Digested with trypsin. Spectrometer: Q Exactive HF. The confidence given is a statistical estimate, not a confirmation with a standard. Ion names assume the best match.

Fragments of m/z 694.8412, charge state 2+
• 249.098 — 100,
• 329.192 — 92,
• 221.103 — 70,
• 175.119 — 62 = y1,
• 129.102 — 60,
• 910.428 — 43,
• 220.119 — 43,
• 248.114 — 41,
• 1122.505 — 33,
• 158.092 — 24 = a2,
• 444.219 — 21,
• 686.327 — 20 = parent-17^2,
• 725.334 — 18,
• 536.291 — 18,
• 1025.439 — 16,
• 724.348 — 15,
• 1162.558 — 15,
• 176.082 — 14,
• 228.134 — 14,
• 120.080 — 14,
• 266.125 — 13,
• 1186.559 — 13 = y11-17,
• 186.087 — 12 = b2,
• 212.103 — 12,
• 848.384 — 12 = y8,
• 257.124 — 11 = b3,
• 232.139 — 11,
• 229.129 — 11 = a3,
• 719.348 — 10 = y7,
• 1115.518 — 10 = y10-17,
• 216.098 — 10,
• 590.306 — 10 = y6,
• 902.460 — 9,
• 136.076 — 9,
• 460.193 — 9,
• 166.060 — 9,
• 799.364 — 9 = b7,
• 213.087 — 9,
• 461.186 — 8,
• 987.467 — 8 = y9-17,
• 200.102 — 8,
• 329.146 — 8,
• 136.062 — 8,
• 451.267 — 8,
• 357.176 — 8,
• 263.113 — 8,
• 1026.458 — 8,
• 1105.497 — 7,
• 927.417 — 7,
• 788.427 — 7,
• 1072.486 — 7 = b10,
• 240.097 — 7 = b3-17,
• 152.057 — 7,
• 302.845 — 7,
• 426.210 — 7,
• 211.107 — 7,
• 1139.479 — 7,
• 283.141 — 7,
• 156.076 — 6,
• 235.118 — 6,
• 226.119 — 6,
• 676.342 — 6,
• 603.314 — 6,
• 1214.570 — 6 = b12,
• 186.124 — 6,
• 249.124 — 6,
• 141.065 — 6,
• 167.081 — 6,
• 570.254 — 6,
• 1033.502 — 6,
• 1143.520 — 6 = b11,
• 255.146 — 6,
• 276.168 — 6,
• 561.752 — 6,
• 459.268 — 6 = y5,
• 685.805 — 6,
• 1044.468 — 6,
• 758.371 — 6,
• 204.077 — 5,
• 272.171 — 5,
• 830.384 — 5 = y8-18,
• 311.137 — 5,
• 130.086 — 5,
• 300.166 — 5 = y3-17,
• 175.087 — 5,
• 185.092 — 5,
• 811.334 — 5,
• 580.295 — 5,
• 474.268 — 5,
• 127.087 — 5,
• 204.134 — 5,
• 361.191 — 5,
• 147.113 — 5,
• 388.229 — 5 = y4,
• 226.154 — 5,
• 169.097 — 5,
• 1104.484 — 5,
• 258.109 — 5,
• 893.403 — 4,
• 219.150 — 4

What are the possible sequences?
NAAQREEMAAAAR
Assignment confidence: 0.99

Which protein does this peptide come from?
GYF domain-containing protein (Aud_001282, A0A8E0UWL7, Aspergillus udagawae), residues 1204 to 1216; it is shared, with other genes numbering 7.

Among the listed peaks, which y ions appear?
y1, y4, y5, y6, y7 and y8.